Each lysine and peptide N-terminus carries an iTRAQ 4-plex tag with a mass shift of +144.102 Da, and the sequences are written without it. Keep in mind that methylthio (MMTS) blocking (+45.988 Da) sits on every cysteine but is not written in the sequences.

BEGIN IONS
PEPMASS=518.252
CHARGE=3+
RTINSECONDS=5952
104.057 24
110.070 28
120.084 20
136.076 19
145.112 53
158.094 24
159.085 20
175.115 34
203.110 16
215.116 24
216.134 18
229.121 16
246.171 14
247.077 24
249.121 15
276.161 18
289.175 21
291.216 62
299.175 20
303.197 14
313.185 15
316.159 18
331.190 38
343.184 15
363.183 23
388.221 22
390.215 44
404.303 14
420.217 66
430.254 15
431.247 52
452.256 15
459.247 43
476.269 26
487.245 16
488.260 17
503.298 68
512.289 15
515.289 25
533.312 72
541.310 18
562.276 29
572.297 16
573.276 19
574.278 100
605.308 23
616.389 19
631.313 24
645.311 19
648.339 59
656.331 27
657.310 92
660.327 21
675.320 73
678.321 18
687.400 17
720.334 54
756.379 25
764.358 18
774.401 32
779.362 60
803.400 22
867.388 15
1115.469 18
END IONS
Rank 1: WGADTVMDLSTGR, probability 0.99
Mods: only the fixed ones
Formula: C63[13C]3H105N18[15N]O22S
Intensity explained: 49%
Backbone bonds with an ion: 8 of 12
Source protein: Phosphomethylpyrimidine synthase (thiC, B5EQ61)
Location: 256-268
Measured neutral mass: 1551.734 Da
Peak annotations:
whole tag 145.112
y1-NH3 158.094
y2-NH3 215.116
internal DL 229.121
internal MD 247.077
a1 303.197
y3-NH3 316.159
b1 331.190
y4 420.217
a3 431.247
b3 459.247
y5-H2O 515.289
y5 533.312
b4 574.278
y6-NH3 631.313
y6 648.339
b5-H2O 657.310
b5 675.320
b6-H2O 756.379
b6 774.401
y7 779.362

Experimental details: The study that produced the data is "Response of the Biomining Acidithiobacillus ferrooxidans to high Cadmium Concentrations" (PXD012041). The sample was sourced from Acidithiobacillus ferrooxidans ATCC 53993. Digested with trypsin. Tandem mass spectra were obtained on TripleTOF 5600.